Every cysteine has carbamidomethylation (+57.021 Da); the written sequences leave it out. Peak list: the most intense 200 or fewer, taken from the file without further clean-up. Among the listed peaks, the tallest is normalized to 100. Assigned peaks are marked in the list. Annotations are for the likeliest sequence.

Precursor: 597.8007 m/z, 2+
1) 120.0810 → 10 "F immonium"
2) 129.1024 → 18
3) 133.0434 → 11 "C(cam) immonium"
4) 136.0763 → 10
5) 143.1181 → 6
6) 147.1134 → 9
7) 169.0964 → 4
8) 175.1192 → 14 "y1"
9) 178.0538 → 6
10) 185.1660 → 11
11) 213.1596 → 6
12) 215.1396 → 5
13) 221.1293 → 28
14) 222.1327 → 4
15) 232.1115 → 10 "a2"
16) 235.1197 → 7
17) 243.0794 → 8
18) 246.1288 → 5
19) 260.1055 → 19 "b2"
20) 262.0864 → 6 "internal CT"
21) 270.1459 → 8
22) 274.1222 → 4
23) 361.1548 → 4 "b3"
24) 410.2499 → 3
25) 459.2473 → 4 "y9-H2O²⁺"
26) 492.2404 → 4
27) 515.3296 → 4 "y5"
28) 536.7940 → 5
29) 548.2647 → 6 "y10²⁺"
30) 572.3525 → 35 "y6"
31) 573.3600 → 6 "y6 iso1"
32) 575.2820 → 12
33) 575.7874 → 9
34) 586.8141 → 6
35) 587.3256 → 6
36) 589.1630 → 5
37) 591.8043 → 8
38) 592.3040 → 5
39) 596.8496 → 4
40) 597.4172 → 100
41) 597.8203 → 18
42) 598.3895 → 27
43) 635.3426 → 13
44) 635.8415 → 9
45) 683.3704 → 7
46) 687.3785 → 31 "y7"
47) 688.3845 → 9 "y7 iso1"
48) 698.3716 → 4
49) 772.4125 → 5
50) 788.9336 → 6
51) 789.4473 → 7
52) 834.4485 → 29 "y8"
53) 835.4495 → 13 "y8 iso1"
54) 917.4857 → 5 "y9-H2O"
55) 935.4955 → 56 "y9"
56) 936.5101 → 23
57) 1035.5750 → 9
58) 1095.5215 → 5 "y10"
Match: VCTFDGAAVVR
Confidence: secure, 99%
Could also be: none in contention
Monoisotopic mass: 1193.5863 Da
Error: +0.5 ppm
Intensity explained: 39%
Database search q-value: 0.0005
Order taken from the database: A7-V10

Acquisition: Proteins were digested with trypsin. Mass spectrometer LTQ Orbitrap Elite, fragmentation HCD.